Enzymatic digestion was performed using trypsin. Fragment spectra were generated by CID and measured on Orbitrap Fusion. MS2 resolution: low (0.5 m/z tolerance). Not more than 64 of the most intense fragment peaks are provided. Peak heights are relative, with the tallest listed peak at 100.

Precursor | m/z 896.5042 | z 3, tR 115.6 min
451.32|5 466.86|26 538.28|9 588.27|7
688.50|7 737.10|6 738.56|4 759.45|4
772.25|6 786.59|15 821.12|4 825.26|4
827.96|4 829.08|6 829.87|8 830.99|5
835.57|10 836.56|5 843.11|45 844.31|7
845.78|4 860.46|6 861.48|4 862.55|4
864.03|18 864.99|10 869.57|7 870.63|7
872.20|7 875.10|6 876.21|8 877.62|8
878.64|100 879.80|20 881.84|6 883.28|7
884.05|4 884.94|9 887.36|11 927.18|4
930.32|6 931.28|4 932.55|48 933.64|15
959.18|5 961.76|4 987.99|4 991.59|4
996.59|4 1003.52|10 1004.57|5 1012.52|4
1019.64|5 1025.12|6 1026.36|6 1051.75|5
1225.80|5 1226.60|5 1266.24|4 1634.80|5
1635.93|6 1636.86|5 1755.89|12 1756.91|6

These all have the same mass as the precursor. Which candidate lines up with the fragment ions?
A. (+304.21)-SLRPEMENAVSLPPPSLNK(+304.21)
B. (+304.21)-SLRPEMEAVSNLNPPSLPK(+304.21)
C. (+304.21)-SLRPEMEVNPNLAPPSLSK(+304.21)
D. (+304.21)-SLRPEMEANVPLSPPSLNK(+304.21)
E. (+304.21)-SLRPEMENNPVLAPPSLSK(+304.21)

E
Number of matched b and y ions: 8 for A, 5 for B, 13 for C, 8 for D and 15 for E.

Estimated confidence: confident, 99%
Fragment matches: b13 2+ at 878.64; y6 at 932.55; b12 2+ at 843.11; y6 2+ at 466.86; y6 13C at 933.64; b11 2+ at 786.59; b13 at 1755.89; b5 at 887.36; y5 or y13 2+ at 835.57; y7 at 1003.52; y2 at 538.28; b9 2+ at 688.50; b13 13C at 1756.91; y7 13C at 1004.57; y1 at 451.32; b14 2+ at 927.18; y4 at 738.56